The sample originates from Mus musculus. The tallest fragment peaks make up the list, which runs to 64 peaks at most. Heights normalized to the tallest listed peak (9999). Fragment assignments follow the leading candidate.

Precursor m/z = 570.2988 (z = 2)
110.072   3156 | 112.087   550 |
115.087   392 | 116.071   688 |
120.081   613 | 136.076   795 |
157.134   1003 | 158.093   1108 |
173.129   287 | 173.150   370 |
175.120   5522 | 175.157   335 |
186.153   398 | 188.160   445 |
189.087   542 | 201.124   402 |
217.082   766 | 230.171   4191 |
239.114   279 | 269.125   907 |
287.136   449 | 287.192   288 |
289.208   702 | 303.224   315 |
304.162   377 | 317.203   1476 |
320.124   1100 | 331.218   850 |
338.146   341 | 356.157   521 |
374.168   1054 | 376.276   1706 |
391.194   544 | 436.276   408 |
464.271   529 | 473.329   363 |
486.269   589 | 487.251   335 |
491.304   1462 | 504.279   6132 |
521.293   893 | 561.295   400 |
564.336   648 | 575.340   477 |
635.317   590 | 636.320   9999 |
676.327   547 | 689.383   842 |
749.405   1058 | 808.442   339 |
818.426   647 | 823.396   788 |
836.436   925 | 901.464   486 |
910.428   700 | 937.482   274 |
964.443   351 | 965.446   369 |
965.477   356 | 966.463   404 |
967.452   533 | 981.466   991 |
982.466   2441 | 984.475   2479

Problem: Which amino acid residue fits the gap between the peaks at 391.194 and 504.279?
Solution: The gap comes to 113.085. The residue that fits is leucine or isoleucine (L/I), residue mass 113.084.

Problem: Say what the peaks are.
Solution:
112.09	imm. R-NH3
120.08	imm. F
158.09	y1-NH3
173.13	internal IS-CO
175.12	y1
189.09	internal SE-CO
201.12	internal IS
217.08	internal SE
230.17	cleaved tag
287.14	y2-NH3
289.21	a1
304.16	y2
317.20	b1
320.12	internal FGN[+0.9840]
374.17	y3-NH3
391.19	y3
436.28	a2
464.27	b2
486.27	y4-H2O
487.25	y4-NH3
504.28	y4
521.29	b3
561.30	parent-H2O++
636.32	b4
676.33	y6
749.41	b5
808.44	a6
818.43	b6-H2O
823.40	y7
836.44	b6
937.48	a7
965.48	b7

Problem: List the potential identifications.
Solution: [+229.1629]-SFGN[+0.9840]ISER [99%]

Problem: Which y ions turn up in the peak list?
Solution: y1, y2, y3, y4, y6 and y7.

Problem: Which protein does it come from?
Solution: Polypeptide N-acetylgalactosaminyltransferase 11 (Galnt11, Q921L8), residues 425 to 432.

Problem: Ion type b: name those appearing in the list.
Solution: b1, b2, b3, b4, b5, b6 and b7.